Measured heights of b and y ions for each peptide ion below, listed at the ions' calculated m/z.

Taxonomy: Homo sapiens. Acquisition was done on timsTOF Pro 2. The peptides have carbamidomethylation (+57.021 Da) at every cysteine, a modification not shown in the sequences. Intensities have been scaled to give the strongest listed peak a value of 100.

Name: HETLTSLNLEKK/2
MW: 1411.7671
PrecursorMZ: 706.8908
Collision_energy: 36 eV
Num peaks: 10
267.109 87 b2
481.241 100 b4
517.334 40 y4
582.288 47 b5
631.377 55 y5
831.493 66 y7
932.541 34 y8
1045.625 94 y9
1146.673 34 y10
1275.715 37 y11

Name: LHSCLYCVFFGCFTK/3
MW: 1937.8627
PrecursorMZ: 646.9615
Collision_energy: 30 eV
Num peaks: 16
453.713 76 y7^2+
467.699 44 b7^2+
498.213 84 b4
503.247 90 y8^2+
555.260 54 y4
590.768 79 b9^2+
611.297 92 b5
612.281 79 y5
759.349 100 y6
774.360 66 b6
906.418 61 y7
934.391 50 b7
1005.486 50 y8
1033.459 66 b8
1165.517 88 y9
1180.528 18 b9

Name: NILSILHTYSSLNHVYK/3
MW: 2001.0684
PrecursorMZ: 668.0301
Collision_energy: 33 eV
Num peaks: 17
310.176 44 y2
341.218 29 b3
409.245 39 y3
474.251 71 y8^2+
546.303 26 y4
654.418 39 b6
674.836 56 y11^2+
731.378 33 y12^2+
787.920 43 y13^2+
831.436 63 y14^2+
860.462 38 y7
887.978 100 y15^2+
944.520 13 y16^2+
947.495 62 y8
1110.558 38 y9
1211.605 49 y10
1461.749 13 y12